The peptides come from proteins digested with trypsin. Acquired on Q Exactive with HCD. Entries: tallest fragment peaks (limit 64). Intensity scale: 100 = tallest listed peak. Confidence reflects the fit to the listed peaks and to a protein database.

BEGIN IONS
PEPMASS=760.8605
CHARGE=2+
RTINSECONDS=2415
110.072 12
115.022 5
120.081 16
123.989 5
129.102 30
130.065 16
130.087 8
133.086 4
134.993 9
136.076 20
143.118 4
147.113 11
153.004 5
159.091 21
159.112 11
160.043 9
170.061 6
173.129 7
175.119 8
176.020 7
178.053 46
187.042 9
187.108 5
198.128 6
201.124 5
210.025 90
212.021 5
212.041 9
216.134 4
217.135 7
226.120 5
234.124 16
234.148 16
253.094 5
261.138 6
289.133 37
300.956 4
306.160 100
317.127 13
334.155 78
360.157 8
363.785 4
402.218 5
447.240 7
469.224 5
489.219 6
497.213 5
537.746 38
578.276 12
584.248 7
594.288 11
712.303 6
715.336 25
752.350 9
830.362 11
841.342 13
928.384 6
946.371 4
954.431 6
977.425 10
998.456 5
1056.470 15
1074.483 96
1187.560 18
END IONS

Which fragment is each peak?
y1 +K 147.113
y2 +S 234.148
y5 +SQE 578.276
y6 +H 715.336
y7 +D 830.362
y8 +F 977.425
y8 2+ 489.219
y9 +P 1074.483
y9 2+ 537.746
y10 +L 1187.560
y10 2+ 594.288
b2 +WF 334.155
b3 +L 447.240
y1-H2O 129.102
y1-NH3 130.087
y2-H2O 216.134
y9-H2O 1056.470
a2 306.160
precursor-NH3 2+ 752.350
int. DH 253.094
int. PFD 360.157
int. PFDH 497.213
int. PFDHS 584.248
int. PFDHSQ 712.303
immonium H 110.072
immonium F 120.081
immonium W 159.091

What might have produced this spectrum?
WFLPFDHSQESK (99%)

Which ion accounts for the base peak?
m/z 306.160 = a2; the first 2 residues (WF), charge 1+, minus CO.